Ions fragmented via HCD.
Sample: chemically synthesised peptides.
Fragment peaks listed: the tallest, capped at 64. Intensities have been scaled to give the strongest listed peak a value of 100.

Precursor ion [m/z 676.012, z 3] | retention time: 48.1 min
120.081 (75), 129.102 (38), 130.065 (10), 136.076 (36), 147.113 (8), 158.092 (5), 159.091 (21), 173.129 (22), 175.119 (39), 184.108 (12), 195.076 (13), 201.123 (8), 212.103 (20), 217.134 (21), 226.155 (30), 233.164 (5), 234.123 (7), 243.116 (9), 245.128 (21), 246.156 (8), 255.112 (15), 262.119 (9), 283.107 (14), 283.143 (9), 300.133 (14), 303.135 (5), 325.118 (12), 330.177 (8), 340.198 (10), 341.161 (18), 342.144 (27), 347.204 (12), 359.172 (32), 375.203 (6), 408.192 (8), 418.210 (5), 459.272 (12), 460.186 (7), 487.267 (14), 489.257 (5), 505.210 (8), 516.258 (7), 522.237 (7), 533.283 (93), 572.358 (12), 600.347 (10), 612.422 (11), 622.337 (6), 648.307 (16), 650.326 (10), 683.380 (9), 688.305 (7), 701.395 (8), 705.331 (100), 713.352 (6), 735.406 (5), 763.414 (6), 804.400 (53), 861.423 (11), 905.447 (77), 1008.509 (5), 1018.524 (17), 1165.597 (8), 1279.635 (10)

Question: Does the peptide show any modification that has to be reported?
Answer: No, nothing to report.

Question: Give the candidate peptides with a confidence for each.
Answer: NPFYPKNFLTVGDWTAR 99%

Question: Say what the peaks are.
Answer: {"705.331": "y6", "533.283": "y4", "905.447": "y8", "120.081": "immonium F", "804.400": "y7", "175.119": "y1", "136.076": "immonium Y", "359.172": "b3", "226.155": "internal PK", "342.144": "b3-NH3", "173.129": "internal TV-CO", "217.134": "internal PF-CO", "245.128": "internal PF", "159.091": "immonium W", "212.103": "b2", "341.161": "b3-H2O", "1018.524": "y9", "648.307": "y5", "487.267": "internal PKNF", "195.076": "b2-NH3", "184.108": "a2", "347.204": "y3", "861.423": "b7", "340.198": "internal PKN", "1279.635": "y11", "600.347": "internal PKNFL", "262.119": "internal NF", "201.123": "internal TV", "330.177": "y3-NH3", "408.192": "internal PFY", "1165.597": "y10", "246.156": "y2", "701.395": "internal PKNFLT", "505.210": "b4-NH3", "522.237": "b4", "516.258": "y4-NH3", "688.305": "y6-NH3", "460.186": "internal GDWT", "234.123": "internal NF-CO", "375.203": "internal NFL", "158.092": "y1-NH3"}

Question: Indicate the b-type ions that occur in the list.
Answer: b2, b3, b4 and b7.